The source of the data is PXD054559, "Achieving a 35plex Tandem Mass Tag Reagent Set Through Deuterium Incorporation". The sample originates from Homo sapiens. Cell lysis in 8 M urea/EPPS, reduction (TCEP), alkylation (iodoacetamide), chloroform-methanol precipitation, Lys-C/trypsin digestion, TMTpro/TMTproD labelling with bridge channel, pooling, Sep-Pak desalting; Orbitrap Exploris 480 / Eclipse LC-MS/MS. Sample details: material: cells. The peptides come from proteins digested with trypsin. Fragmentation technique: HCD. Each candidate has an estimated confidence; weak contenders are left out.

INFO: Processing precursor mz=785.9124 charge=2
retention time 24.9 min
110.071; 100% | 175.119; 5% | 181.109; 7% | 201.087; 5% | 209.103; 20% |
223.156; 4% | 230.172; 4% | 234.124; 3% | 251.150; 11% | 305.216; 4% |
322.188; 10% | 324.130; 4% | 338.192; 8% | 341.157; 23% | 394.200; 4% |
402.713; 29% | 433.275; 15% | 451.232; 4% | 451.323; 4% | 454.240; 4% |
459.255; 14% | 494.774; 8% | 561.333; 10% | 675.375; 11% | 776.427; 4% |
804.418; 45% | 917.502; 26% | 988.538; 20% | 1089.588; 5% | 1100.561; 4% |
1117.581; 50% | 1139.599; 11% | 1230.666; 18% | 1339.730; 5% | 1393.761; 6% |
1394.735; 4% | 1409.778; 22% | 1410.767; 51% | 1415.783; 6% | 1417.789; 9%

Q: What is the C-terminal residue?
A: Residue: asparagine (N).

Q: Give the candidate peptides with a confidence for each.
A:
1) [+304.2071]-QQNELAELHAN 99%

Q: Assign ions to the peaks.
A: imm(H) 110.071, int(HA-CO) 181.109, int(AE) 201.087, int(HA) 209.103, int(LH-CO) 223.156, int(LH) 251.150, whole tag 305.216, int(LHA) 322.188, y3-NH3 324.130, y3 341.157, b1 433.275, int(AELH) 451.232, y4 454.240, b2 561.333, b3 675.375, a4 776.427, b4 804.418, b5 917.502, b6 988.538, a7 1089.588, b7-NH3 1100.561, b7 1117.581, b8 1230.666

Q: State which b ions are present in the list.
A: b1, b2, b3, b4, b5, b6, b7 and b8.

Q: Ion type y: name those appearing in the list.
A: y3 and y4.

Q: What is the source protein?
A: Nuclear mitotic apparatus protein 1 (NUMA1, Q14980), residues 870 to 880.